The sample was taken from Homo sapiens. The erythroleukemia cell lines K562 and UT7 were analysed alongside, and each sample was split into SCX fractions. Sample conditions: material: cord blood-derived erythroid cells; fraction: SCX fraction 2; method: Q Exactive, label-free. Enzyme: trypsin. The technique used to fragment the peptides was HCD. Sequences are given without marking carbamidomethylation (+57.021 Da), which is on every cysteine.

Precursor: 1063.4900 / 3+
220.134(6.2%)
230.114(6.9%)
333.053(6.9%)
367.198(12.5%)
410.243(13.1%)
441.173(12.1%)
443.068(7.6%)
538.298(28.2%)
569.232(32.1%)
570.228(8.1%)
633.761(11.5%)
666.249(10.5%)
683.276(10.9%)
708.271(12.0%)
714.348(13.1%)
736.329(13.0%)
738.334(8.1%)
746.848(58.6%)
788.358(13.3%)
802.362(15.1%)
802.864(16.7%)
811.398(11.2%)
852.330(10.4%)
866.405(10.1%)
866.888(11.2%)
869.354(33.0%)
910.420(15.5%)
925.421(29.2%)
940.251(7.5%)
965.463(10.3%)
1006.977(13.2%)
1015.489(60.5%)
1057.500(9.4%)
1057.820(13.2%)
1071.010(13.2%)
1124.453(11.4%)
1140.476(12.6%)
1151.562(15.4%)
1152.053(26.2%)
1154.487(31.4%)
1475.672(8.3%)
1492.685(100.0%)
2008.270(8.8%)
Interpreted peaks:
- 230.114: b2
- 367.198: y3
- 410.243: int. QPIA
- 441.173: b4-NH3
- 538.298: int. PIAQQ
- 569.232: b5-NH3
- 683.276: b6-NH3
- 738.334: y14-NH3(2+)
- 746.848: y14(2+)
- 788.358: y7
- 802.362: y15-NH3(2+)
- 802.864: y15-NH3(2+)+i
- 869.354: b7-NH3
- 910.420: y17(2+)
- 925.421: y8
- 1006.977: y19-NH3(2+)
- 1015.489: y19(2+)
- 1071.010: y20-NH3(2+)
- 1140.476: b10-H2O
- 1151.562: y22(2+)
- 1154.487: y11
- 1475.672: y14-NH3
- 1492.685: y14
Interpretation: QTNNQNWGSQPIAQQPLQGGDHSGNYGYK at M+1 (confidence 80%)